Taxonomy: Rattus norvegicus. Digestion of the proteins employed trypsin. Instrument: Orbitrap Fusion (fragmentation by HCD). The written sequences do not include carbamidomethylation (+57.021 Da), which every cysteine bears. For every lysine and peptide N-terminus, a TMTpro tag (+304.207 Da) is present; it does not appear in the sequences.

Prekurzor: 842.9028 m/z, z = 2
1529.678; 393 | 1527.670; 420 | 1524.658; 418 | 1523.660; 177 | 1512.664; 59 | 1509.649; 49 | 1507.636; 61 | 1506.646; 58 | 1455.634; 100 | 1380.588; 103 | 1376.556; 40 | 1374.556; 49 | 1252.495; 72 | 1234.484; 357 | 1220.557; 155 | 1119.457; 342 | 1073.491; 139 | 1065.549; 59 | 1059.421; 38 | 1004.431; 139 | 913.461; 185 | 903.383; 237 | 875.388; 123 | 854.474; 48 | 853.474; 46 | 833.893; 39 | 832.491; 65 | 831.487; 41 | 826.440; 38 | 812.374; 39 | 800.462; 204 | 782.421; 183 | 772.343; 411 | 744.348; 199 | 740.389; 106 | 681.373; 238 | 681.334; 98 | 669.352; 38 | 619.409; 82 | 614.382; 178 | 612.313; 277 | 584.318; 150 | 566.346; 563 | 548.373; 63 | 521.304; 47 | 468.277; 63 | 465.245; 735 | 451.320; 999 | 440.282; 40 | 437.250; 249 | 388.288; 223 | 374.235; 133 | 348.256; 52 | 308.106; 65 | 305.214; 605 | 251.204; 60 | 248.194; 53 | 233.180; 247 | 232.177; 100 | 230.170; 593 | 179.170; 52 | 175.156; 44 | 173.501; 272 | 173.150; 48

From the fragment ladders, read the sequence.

The neutral mass is 1683.791 Da for the 2+ precursor at m/z 842.9028.

With water plus a proton (19.018) as the starting point, the y ladder from the C-terminus reads:
y1 451.320: +432.302 = K(+304.21)
y2 566.346: +115.026 = D
y3 681.373: +115.027 = D
y4 782.421: +101.048 = T
y5 913.461: +131.040 = M
y6 1073.491: +160.030 = C(+57.02)
y7 1220.557: +147.066 = F
Spacing between the final y ion and MH+: 464.24 = C(+57.02) with the terminal +304.21

From a start of one proton (1.007), the b ions read from the N-terminal end:
b1 465.245: +464.238 = C(+57.02) with the terminal +304.21
b2 612.313: +147.068 = F
b3 772.343: +160.030 = C(+57.02)
b4 903.383: +131.040 = M
b5 1004.431: +101.048 = T
b6 1119.457: +115.026 = D
b7 1234.484: +115.027 = D
Remainder from the last b ion to MH+ minus water: 432.30 = K(+304.21)

Peptide: CFCMTDDK | calculated mass: 1683.792 Da.

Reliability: almost certain, 99%
What each peak is: 305.214 = cleaved tag; 308.106 = int. FC; 437.250 = a1+; 451.320 = y1+; 465.245 = b1+; 566.346 = y2+; 584.318 = a2+; 612.313 = b2+; 681.373 = y3+; 744.348 = a3+; 772.343 = b3+; 782.421 = y4+; 833.893 = precursor-H2O++; 875.388 = a4+; 903.383 = b4+; 913.461 = y5+; 1004.431 = b5+; 1073.491 = y6+; 1119.457 = b6+; 1220.557 = y7+; 1234.484 = b7+